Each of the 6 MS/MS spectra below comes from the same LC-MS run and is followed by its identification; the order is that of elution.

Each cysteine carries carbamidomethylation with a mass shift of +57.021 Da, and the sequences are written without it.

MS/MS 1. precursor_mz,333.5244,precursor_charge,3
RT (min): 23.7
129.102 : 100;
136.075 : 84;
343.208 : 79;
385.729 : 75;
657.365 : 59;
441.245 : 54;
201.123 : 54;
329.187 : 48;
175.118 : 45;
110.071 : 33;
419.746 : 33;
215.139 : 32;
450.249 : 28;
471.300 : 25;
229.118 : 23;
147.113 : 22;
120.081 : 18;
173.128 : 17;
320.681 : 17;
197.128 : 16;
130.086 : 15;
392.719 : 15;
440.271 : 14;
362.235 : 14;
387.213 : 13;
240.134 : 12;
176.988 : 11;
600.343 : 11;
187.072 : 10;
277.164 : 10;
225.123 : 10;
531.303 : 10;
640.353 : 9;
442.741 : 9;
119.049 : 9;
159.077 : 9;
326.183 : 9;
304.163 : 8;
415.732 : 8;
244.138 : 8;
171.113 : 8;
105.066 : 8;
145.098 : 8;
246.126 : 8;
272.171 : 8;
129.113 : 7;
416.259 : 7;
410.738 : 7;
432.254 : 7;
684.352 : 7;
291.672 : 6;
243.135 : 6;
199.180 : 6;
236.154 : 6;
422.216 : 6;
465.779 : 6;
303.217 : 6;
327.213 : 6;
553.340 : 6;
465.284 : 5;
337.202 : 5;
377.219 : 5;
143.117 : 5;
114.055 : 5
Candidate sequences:
1) VELGEKPAR | firm, 99%
What each peak is: imm. R 129.113; internal LG-CO 143.117; internal GE-CO 159.077; internal LG 171.113; y1 175.118; internal GE 187.072; a2 201.123; internal EL-CO 215.139; internal EL-H2O 225.123; b2 229.118; y4++ 236.154; internal EL 243.135; y5-H2O++ 291.672; y3-NH3 326.183; y6++ 329.187; y3 343.208; y7-NH3++ 377.219; y7++ 385.729; y8-H2O++ 441.245; y8++ 450.249; y4 471.300; y5 600.343; y6 657.365

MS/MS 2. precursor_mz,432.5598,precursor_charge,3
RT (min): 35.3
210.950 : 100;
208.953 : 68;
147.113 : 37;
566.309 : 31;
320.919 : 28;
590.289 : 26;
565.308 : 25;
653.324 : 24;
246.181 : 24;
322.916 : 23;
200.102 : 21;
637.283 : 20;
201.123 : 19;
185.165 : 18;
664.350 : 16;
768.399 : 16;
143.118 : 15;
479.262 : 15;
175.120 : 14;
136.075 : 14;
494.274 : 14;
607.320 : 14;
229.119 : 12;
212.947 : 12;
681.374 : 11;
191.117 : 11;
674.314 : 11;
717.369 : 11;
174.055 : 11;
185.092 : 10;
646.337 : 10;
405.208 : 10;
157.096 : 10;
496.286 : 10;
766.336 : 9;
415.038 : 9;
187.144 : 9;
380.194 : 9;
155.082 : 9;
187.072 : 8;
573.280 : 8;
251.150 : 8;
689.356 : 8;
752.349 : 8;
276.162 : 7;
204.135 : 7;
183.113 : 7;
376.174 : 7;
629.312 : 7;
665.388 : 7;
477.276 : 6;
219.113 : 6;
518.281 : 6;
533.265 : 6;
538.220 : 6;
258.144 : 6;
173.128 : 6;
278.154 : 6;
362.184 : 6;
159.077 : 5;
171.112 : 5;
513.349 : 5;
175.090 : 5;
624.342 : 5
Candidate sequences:
1) HIEVQVGQETR | good, 90%
What each peak is: y1 175.120; b2 251.150; y2 276.162; b3-H2O 362.184; b3 380.194; y3 405.208; b4 479.262; y4 533.265; y5 590.289; b5 607.320; y6 689.356

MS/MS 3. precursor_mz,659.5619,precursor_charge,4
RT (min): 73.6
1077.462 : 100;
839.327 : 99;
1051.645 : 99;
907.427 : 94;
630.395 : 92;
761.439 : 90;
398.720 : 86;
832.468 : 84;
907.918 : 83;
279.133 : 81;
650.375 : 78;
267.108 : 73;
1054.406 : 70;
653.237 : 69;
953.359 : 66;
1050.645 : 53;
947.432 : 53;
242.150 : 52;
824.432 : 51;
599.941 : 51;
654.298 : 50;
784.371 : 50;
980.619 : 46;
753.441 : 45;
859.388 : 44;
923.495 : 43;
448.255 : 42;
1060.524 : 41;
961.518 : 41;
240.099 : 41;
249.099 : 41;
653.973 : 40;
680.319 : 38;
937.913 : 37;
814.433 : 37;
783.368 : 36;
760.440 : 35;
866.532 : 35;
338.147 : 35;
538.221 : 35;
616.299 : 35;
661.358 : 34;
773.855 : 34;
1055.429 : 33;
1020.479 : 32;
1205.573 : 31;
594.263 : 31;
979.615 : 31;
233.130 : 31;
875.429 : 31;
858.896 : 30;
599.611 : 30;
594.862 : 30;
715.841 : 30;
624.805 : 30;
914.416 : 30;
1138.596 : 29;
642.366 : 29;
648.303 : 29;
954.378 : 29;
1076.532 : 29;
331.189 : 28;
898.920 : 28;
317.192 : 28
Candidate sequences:
1) EKDGPHIQDPNQADEEAMTQIIR | good, 90%
What each peak is: b11++ 616.299; y5 630.395; b12++ 680.319; b13++ 715.841; y6 761.439; b21+++ 783.368; y7 832.468; b17++ 937.913; y8 961.518; b9 1020.479; y10 1205.573

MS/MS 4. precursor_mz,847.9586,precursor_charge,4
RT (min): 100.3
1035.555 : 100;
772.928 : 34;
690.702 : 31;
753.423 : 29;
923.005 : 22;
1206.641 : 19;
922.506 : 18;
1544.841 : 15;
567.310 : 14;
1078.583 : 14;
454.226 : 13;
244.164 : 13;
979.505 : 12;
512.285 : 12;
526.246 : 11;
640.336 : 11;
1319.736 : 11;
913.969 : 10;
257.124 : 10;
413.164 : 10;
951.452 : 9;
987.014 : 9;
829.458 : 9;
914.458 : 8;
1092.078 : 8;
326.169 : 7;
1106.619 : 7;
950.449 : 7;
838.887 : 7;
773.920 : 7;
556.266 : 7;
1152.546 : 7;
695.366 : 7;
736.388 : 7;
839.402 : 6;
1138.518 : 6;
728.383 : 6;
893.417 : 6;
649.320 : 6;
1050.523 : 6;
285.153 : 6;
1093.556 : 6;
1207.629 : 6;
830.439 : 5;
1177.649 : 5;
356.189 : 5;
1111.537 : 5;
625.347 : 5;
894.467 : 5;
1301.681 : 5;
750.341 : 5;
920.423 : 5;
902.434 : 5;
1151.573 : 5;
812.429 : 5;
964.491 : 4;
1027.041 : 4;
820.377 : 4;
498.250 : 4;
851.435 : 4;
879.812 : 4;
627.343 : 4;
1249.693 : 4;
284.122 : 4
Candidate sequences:
1) AGQVGVQLPEVQLPEGELPAQAAAGADLKGHLPK | good, 90%
What each peak is: y2 244.164; b3 257.124; internal PEG 284.122; internal GQV 285.153; internal PEV 326.169; b4 356.189; internal PEGE 413.164; internal PEVQ 454.226; b6 512.285; internal PEGEL 526.246; internal PEVQL 567.310; b7 640.336; y21+++ 690.702; y22+++ 728.383; b8-NH3 736.388; b8 753.423; y16++ 772.928; y17++ 829.458; y19-NH3++ 913.969; y19++ 922.506; y19++ 13C 923.005; b10 979.505; y20++ 987.014; y21-NH3++ 1027.041; y21++ 1035.555; b11 1078.583; y22++ 1092.078; y11 1106.619; y12 1177.649; b12 1206.641; b13 1319.736; y16 1544.841

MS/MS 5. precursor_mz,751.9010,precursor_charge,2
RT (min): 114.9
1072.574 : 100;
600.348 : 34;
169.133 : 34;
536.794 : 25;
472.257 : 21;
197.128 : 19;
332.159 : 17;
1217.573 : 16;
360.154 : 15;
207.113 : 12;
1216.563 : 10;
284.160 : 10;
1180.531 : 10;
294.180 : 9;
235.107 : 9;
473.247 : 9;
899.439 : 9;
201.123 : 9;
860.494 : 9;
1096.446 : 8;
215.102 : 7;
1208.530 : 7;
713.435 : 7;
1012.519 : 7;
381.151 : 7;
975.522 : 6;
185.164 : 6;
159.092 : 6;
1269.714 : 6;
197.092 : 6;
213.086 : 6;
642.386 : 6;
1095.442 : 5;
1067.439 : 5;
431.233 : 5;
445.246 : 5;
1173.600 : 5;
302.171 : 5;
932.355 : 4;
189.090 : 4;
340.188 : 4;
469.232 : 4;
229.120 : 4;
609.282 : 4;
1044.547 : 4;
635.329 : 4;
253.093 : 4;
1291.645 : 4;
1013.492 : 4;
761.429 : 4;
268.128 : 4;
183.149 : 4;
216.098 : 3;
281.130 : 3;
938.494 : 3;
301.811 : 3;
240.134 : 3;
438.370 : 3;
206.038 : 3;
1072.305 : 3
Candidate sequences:
1) SFPVPDFIPSQLR | firm, 99%
What each peak is: a2 207.113; b2 235.107; internal PVP 294.180; b3 332.159; internal PDF 360.154; b4 431.233; internal FIPS 445.246; y9++ 536.794; y5 600.348; y6 713.435; y7 860.494; y8 975.522; y9 1072.574

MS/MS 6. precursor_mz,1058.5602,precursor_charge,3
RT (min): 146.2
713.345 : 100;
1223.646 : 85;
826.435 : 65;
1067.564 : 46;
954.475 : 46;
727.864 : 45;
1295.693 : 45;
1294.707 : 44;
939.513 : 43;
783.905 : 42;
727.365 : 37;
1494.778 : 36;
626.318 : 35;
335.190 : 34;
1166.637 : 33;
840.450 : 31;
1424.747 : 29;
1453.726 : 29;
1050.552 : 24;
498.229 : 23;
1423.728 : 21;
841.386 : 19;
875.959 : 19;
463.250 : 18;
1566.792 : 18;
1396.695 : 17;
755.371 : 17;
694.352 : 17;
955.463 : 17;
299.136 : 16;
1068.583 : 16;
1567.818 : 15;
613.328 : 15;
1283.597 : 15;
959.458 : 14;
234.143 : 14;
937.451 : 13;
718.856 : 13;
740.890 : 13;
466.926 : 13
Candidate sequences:
1) AQPSNPVM[Oxidation]LPTMIGLLAEAGVQLLSYQTSK | firm, 99%
What each peak is: y2 234.143; internal PSN 299.136; y3 335.190; y4 463.250; b5 498.229; y5 626.318; b7 694.352; y6 713.345; y7 826.435; b8 841.386; b9-NH3 937.451; y8 939.513; b9 954.475; y9-NH3 1050.552; y9 1067.564; y10 1166.637; y11 1223.646; b12 1283.597; y12 1294.707; b13 1396.695; y13 1423.728; b14 1453.726; y14 1494.778; b15 1566.792

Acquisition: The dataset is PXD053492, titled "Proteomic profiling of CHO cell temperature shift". Sample species: Cricetulus griseus. Experimental condition: strain: CHO-K1 (monoclonal antibody producing); material: cells; medium: SFM-II; treatment: 37 °C (no shift). The digestion used trypsin. Spectra were acquired by HCD fragmentation; the instrument was Orbitrap Eclipse.